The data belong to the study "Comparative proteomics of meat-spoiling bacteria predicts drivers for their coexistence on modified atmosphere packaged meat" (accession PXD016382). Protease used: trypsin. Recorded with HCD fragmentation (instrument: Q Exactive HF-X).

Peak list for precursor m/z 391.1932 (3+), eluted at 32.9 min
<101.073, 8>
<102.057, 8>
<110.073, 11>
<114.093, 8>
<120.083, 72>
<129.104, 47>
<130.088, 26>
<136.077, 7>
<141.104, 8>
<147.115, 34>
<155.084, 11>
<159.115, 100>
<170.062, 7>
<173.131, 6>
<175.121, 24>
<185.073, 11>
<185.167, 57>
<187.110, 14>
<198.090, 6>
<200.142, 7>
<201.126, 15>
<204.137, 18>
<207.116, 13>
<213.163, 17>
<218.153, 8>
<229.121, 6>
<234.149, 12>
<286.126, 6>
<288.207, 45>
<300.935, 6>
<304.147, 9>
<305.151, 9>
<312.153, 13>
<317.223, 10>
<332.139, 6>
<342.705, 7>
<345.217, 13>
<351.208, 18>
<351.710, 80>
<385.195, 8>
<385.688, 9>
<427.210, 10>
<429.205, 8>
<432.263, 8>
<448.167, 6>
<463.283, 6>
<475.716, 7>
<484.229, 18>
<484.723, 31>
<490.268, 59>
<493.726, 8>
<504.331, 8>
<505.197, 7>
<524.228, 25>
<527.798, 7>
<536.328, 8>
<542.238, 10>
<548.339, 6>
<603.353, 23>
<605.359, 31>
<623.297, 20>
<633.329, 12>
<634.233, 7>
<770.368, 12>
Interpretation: SVQSFVD[Dehydrated]HDR
Confidence: 0.85
Modifications: dehydration on D7; Chemical formula: C50H74N16O17; Mass error: +13.6 ppm; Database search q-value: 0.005; Observed mass: 1170.558 Da; Order not fixed by the main ion series: S1-V2, H8-D9
Peaks accounted for: imm. Q 101.073; imm. H 110.073; imm. F 120.083; a2 159.115; y1 175.121; b2 187.110; y5(2+) 312.153; y6(2+) 385.688; y3 427.210; y7(2+) 429.205; y8-H2O(2+) 484.229; y8-NH3(2+) 484.723; y4 524.228; y5 623.297; y6 770.368